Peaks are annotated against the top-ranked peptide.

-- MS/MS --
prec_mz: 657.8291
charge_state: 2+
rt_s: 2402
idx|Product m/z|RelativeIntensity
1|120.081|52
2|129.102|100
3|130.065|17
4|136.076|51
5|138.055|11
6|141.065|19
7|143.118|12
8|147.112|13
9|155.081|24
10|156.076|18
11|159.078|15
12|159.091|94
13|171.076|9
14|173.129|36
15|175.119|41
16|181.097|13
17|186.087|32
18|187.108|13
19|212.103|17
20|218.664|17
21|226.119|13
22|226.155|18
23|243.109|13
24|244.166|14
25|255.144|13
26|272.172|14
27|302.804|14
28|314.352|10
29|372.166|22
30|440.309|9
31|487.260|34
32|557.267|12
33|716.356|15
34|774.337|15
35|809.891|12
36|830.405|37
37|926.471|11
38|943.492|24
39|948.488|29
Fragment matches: y1 +R at 175.119, y4 +PTN at 487.260, y6 +QT at 716.356, y7 +N at 830.405, y8 +I at 943.492, b2 +AN at 186.087, b3 +W at 372.166, y8-NH3 at 926.471, Imm-W at 159.091
Match: ANWINQTPTNR
Estimated confidence: firm, 99%
Mods: none; Molecular formula: C56H87N19O18; Monoisotopic mass: 1313.6476 Da; Error: -3.0 ppm; Share of listed intensity explained: 33%; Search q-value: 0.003; Order not shown by the fragments: A1-N2, Q6-T7, P8-N10

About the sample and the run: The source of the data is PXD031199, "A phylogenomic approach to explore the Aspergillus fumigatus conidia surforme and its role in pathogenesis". The protease here was trypsin. Note that the instrument was Q Exactive HF.